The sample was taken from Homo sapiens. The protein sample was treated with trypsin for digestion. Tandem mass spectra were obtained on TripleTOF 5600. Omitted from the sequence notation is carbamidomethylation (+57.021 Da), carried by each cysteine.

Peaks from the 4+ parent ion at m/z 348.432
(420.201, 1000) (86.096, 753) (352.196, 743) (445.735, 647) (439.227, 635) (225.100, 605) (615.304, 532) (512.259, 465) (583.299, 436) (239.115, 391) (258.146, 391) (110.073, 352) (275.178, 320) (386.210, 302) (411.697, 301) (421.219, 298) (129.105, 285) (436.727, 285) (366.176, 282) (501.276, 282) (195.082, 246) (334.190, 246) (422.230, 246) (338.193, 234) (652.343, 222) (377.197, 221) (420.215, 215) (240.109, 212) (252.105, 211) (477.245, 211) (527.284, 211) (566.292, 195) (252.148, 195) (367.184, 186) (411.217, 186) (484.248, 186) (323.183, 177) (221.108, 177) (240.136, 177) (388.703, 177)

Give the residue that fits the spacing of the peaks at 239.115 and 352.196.
With a residue mass of 113.084, leucine or isoleucine (L/I) matches the gap of 113.081.

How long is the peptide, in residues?
Length: 12 residues.

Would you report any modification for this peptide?
No, none to report.

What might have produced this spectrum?
  THLSLSHNPEQK	99%

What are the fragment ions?
  615.30 y_5
  420.20 y_7²⁺
  239.12 b_2
  352.20 b_3
  439.23 b_4
  388.70 b_7²⁺
  258.15 y_2-NH3
  334.19 b_3-H2O
  421.22 b_4-H2O
  436.73 b_8-H2O²⁺
  86.10 immonium L/I
  110.07 immonium H

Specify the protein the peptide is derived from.
C-1-tetrahydrofolate synthase, cytoplasmic (MTHFD1, P11586), residues 867 to 878.

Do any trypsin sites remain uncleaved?
Missed cleavages: none.

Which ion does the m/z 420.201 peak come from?
For m/z 420.201, the assignment is y_7²⁺: the last 7 residues (SHNPEQK), charge 2+.

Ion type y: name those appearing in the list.
y5 and y7.